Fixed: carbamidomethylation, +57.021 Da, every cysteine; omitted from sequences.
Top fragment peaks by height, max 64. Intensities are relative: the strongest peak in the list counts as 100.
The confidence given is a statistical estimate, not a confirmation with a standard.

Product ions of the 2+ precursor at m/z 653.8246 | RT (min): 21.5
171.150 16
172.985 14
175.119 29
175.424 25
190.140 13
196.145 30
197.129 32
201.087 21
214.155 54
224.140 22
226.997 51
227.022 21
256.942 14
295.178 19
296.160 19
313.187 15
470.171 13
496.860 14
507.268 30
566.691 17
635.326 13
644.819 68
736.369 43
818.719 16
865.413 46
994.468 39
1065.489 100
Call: QLAEETQGFQR
Est. probability: 99%
Mods: none
Elemental formula: C55H87N17O20
Theoretical neutral mass: 1305.6313 Da
Organism: Homo sapiens
Measured neutral mass: 1305.635 Da
Specificity: one end was not made by the enzyme
Residues the ladder does not order: Q1-L2, G8-Q10
Annotated peaks:
175.119  y1
201.087  internal AE
214.155  a2
224.140  b2-H2O
295.178  b3-H2O
296.160  b3-NH3
313.187  b3
507.268  y4
635.326  y5
644.819  precursor-H2O++
736.369  y6
865.413  y7
994.468  y8
1065.489  y9

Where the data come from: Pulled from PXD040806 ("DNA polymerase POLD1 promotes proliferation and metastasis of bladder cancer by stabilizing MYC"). The sample was prepared from Homo sapiens. Sample conditions: strain: HEK 293T; material: cells; extract: anti-Flag immunoprecipitate. Protease: trypsin. Fragmentation: HCD; instrument: Orbitrap Exploris 480.